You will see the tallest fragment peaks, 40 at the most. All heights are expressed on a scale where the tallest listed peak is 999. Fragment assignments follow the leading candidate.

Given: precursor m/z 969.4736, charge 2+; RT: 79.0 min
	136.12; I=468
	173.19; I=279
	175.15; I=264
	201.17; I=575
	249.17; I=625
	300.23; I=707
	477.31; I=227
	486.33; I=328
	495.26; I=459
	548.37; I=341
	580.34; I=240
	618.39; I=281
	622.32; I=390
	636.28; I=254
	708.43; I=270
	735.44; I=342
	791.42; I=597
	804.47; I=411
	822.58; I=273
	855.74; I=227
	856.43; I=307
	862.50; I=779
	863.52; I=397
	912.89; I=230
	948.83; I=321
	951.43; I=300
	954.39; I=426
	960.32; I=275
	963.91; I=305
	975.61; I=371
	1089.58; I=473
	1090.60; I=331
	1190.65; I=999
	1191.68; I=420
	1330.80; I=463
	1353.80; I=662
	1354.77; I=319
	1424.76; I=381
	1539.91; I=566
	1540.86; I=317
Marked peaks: 175.15 y1+ +R, 477.31 y4+ +C(cam)AA, 548.37 y5+ +A, 791.42 y7+ +NE, 862.50 y8+ +A, 975.61 y9+ +L, 1089.58 y10+ +N, 1190.65 y11+ +T, 1353.80 y12+ +Y, 1424.76 y13+ +A, 1539.91 y14+ +D, 201.17 b2+ +SL, 300.23 b3+ +V, 173.19 a2+, 960.32 prec-H2O++, 136.12 immonium Y, 863.52 y8+ 13C, 1090.60 y10+ 13C, 1191.68 y11+ 13C, 1354.77 y12+ 13C, 1540.86 y14+ 13C
Peptide matches: {"SLVVDAYTNLANEAC(cam)AAR": 0.99}
Explained intensity: 60%
Order taken from the database: S1-L2, N12-E13, C15-A17

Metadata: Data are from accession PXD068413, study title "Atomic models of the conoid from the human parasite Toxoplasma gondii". The sample is from Toxoplasma gondii. The protease used was trypsin. Note that the instrument was Orbitrap Eclipse. Low-resolution MS/MS; allow 0.5 m/z on fragment masses.